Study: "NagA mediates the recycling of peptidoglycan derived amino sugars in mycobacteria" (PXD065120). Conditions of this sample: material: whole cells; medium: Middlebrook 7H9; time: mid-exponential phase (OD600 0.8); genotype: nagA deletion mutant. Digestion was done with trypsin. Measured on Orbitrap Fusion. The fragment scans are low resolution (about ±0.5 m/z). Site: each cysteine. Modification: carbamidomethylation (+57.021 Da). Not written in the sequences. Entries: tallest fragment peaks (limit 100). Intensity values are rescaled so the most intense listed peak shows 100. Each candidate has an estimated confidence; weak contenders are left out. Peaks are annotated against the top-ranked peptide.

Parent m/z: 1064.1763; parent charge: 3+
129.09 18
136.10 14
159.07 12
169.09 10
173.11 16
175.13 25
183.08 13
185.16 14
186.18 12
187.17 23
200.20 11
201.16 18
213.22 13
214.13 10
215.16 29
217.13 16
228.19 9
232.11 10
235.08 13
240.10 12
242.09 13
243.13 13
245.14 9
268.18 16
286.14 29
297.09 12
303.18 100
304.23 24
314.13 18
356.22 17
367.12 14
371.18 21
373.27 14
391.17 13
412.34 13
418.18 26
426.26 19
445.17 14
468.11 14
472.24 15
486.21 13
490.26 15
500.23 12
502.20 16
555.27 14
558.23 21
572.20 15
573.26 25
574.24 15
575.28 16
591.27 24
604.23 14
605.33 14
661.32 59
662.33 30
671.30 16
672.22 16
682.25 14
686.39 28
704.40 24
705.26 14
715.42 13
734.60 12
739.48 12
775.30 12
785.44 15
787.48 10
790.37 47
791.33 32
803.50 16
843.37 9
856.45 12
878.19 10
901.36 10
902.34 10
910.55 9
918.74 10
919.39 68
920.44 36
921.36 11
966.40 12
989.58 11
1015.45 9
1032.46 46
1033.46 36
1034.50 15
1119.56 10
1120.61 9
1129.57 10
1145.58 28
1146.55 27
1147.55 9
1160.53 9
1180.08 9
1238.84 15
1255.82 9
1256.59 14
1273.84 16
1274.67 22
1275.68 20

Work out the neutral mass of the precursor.
Evaluating 3 × (m/z − 1.00728) gives 3189.507 Da.

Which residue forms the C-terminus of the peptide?
That is arginine (R).

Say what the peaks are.
- imm(W), 159.07
- y(1), 175.13
- a(2), 187.17
- b(2), 215.16
- b(3)-H2O, 268.18
- b(3), 286.14
- y(2), 303.18
- y(3), 418.18
- b(5)-H2O, 502.20
- b(6)-H2O or y(9)++, 573.26
- b(6), 591.27
- y(4), 604.23
- y(5), 661.32
- y(5) 13C, 662.33
- b(7)-H2O, 686.39
- b(7), 704.40
- b(7) 13C, 705.26
- b(8)-H2O, 785.44
- y(6), 790.37
- b(8), 803.50
- y(7)-H2O, 901.36
- y(7), 919.39
- y(7) 13C, 920.44
- y(8)-NH3, 1015.45
- y(8), 1032.46
- y(8) 13C, 1033.46
- y(9), 1145.58

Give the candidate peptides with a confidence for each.
TLAM(ox)SAIVGGALGDEAGQQMQLLEEGWDQR - 0.98

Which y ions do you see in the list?
y1, y2, y3, y4, y5, y6, y7, y8 and y9.

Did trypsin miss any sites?
Missed cleavages: none.